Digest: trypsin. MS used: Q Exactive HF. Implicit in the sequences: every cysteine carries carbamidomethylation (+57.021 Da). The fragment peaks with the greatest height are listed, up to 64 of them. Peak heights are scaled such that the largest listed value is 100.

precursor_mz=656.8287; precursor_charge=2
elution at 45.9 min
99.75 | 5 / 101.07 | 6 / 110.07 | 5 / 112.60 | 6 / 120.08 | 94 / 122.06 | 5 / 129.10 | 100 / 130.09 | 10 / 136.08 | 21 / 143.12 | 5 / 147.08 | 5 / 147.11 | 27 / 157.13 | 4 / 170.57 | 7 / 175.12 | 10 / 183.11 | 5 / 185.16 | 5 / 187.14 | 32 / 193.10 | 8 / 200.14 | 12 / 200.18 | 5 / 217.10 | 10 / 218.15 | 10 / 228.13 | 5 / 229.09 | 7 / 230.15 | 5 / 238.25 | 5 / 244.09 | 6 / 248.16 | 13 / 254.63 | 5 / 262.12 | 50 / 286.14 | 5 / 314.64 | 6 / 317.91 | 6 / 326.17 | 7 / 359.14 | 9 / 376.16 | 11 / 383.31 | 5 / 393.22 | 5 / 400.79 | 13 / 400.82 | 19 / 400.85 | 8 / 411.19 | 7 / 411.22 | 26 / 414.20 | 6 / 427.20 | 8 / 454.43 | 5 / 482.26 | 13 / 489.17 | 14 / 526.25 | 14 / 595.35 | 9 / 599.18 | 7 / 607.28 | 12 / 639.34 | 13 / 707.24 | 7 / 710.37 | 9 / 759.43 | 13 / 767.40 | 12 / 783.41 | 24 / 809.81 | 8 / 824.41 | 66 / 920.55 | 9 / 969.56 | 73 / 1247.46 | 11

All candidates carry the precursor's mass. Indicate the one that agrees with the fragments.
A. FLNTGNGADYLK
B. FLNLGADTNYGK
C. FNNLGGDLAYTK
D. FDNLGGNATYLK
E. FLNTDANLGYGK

Option: C; peptide: FNNLGGDLAYTK. Matched b and y fragment ions: 1 for A, 1 for B, 10 for C, 2 for D and 2 for E.

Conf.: 99%
Fragment ions:
  129.10 y1-H2O
  120.08 immonium F
  824.41 y8
  262.12 b2
  147.11 y1
  411.22 y3
  136.08 immonium Y
  248.16 y2
  482.26 y4
  767.40 y7
  376.16 b3
  130.09 y1-NH3
  710.37 y6
  595.35 y5
  359.14 b3-NH3
  228.13 int LGG
  393.22 y3-H2O
  286.14 int GDL
  230.15 y2-H2O